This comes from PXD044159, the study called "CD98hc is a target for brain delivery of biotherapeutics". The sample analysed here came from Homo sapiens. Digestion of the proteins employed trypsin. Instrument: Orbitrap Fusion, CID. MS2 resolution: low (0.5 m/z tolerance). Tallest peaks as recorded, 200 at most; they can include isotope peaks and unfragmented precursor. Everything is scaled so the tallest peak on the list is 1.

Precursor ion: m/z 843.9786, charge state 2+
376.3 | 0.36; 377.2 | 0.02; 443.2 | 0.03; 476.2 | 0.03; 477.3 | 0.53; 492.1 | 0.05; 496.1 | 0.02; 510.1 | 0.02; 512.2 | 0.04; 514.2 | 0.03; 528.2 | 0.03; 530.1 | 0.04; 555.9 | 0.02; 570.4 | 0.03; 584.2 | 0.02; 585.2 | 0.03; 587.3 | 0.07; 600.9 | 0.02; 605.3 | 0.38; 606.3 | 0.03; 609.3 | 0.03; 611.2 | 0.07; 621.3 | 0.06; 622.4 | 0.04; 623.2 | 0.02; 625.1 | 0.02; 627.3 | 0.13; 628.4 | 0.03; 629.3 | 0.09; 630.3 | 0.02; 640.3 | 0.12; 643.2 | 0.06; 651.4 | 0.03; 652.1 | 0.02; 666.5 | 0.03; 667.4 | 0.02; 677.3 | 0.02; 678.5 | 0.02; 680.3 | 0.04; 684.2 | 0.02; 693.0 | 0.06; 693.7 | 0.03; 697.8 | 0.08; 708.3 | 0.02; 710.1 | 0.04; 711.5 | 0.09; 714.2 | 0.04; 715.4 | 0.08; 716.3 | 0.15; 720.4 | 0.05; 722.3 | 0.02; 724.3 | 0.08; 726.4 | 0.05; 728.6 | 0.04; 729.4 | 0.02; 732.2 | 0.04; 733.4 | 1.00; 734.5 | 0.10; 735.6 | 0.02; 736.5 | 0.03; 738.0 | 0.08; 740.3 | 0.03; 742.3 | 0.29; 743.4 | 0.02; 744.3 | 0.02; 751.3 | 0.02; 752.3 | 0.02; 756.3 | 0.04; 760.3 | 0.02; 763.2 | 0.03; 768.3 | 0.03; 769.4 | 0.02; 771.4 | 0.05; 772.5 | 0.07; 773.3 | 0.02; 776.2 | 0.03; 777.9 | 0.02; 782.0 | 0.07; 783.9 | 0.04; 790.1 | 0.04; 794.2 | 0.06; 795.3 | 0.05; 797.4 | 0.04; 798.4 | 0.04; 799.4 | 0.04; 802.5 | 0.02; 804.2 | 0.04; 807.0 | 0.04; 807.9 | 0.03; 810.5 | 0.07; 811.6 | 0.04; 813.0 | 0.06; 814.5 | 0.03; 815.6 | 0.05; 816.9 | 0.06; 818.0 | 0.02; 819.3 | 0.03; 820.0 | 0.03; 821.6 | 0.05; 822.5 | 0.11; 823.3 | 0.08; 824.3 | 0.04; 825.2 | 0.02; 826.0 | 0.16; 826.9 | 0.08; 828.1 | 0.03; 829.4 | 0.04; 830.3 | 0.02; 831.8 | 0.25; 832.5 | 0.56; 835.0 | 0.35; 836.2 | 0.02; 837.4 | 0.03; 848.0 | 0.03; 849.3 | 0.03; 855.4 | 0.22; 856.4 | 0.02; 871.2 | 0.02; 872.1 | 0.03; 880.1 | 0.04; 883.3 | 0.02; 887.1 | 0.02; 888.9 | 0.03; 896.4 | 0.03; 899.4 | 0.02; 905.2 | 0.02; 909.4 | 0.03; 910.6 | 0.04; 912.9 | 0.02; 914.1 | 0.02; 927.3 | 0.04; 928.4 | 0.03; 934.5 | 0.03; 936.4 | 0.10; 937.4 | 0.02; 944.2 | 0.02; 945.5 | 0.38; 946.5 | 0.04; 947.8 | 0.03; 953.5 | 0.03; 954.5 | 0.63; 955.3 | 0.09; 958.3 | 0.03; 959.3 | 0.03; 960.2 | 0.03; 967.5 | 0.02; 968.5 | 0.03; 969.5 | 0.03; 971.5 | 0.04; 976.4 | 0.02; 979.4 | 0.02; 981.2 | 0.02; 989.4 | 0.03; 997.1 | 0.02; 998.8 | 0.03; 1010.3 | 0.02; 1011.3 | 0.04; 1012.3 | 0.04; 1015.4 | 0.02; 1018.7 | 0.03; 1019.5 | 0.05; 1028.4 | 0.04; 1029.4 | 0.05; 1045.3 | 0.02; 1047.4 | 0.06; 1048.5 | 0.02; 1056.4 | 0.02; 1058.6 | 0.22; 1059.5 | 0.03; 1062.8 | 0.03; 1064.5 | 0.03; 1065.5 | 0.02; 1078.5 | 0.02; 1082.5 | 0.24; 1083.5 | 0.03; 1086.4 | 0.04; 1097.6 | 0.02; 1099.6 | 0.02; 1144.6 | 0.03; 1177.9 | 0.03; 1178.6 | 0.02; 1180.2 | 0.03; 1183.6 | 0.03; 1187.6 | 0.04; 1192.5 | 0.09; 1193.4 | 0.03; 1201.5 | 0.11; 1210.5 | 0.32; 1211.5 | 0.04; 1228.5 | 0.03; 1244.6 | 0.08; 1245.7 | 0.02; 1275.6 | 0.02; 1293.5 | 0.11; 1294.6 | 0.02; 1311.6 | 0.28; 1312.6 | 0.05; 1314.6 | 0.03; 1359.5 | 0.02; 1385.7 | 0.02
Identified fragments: y1 +K(tmt) (376.3), y2 +T (477.3), y3 +Q (605.3), y4 +Q (733.4), y5 +V (832.5), y6 +L (945.5), y7 +L (1058.6), y9 +GE (1244.6), b4 (443.2), b6 +GE (629.3), b7 +L (742.3), b8 +L (855.4), b9 +V (954.5), b10 +Q (1082.5), b11 +Q (1210.5), b12 +T (1311.6), y4-H2O (715.4), y4-NH3 (716.3), b6-H2O (611.2), b7-H2O (724.3), b8-H2O (837.4), b9-H2O (936.4), b10-H2O (1064.5), b12-H2O (1293.5), prec-H2O²⁺ (835.0), y1+i (377.2), y3+i (606.3), b6+i (630.3), y4+i (734.5), b7+i (743.4), b8+i (856.4), b9-H2O+i (937.4), y6+i (946.5), b9+i (955.3), y7+i (1059.5), b10+i (1083.5), b11+i (1211.5), y9+i (1245.7), b12+i (1312.6)
Candidate peptides:
- VLDDGELLVQQTK(tmt): 99%
Chemical formula: C71[13C]4H128N17[15N]O25 | Precursor error: +1.4 ppm | Cleavages seen: 8 of 12 | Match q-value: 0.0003 | Source protein: Vesicle-fusing ATPase (NSF, P46459) | Protein positions: 517-529 | Taxon: Homo sapiens | Order not shown by the fragments: V1-D4, G5-E6